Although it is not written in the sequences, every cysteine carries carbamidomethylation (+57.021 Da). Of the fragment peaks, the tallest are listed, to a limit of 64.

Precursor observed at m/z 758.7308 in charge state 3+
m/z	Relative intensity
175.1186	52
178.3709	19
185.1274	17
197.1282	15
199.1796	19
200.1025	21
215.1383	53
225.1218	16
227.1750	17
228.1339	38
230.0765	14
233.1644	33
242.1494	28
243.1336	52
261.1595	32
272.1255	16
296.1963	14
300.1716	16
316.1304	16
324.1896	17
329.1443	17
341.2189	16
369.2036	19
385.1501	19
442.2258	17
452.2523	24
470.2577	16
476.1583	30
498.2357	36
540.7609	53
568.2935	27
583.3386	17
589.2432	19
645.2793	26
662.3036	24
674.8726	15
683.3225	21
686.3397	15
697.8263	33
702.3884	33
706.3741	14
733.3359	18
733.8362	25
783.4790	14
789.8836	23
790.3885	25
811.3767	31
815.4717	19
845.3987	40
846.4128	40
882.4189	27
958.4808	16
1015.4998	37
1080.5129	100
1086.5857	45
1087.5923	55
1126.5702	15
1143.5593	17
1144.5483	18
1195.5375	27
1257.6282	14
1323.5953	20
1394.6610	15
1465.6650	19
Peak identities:
175.1186 → y1 +R
369.2036 → y3 +HG
568.2935 → y5 +AQ
683.3225 → y6 +D
811.3767 → y7 +Q
882.4189 → y8 +A
1080.5129 → y10 +PT
540.7609 → y10++
1195.5375 → y11 +D
1323.5953 → y13 +GA
662.3036 → y13++
1394.6610 → y14 +A
697.8263 → y14++
1465.6650 → y15 +A
733.3359 → y15++
789.8836 → y16++ +L
846.4128 → y17++ +L
243.1336 → b2 +EL
470.2577 → b4 +VQ
583.3386 → b5 +I
958.4808 → y19-NH3++
225.1218 → b2-H2O
324.1896 → b3-H2O
452.2523 → b4-H2O
215.1383 → a2
185.1274 → internal-LA
199.1796 → internal-IL-CO
200.1025 → internal-AQ
227.1750 → internal-IL
228.1339 → internal-VQ
242.1494 → internal-QI
341.2189 → internal-LVQ
733.8362 → y15++ isotope
790.3885 → y16++ isotope
Interpretation: ELVQILLAAGADPTAQDAQHGR
Conf.: 0.99
Modifications: none; Molecular formula: C97H160N30O33; Theoretical neutral mass: 2273.1764 Da; Order not fixed by the main ion series: E1-L2, V3-Q4, G10-A11, P13-T14, A18-Q19, H20-G21

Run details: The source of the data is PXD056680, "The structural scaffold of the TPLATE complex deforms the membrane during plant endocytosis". Organism of origin: Arabidopsis thaliana. The study determines the structure and flexibility of the plant TPLATE endocytic complex by integrative structural approaches including crosslinking mass spectrometry. Proteins were cut into peptides with trypsin.